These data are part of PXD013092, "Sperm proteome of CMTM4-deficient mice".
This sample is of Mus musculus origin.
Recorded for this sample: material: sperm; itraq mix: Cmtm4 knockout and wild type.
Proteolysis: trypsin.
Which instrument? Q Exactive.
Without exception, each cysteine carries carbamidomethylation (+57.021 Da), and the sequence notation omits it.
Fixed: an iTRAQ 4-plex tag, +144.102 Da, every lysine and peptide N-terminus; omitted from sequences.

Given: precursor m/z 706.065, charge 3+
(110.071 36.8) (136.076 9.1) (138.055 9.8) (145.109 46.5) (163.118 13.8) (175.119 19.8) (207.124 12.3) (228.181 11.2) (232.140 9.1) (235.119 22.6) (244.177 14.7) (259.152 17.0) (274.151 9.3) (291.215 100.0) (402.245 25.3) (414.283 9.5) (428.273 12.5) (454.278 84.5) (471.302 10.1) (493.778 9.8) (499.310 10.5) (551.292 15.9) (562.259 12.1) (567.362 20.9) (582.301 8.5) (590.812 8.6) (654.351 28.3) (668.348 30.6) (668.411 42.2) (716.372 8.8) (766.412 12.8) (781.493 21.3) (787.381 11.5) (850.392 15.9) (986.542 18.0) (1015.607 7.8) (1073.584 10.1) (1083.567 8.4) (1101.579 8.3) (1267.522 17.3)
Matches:
1. NTSSNRPLSPHLTIYK (0.90)
Theoretical neutral mass: 2115.1680 Da
Cleavages seen: 7 of 15
Protein's organism: Mus musculus
Observed mass: 2115.173 Da
Order not fixed by the main ion series: T2-S9, P10-H11
Peaks accounted for: 110.071 -> H immonium; 136.076 -> Y immonium; 145.109 -> cleaved tag; 207.124 -> PH-CO internal; 235.119 -> PH internal; 259.152 -> b1; 291.215 -> y1; 454.278 -> y2; 551.292 -> b9++; 567.362 -> y3; 590.812 -> b10-H2O++; 668.348 -> b11++; 668.411 -> y4; 716.372 -> b12-NH3++; 766.412 -> b13-H2O++; 781.493 -> y5; 787.381 -> b6-NH3; 1015.607 -> y7; 1073.584 -> a9; 1083.567 -> b9-H2O; 1101.579 -> b9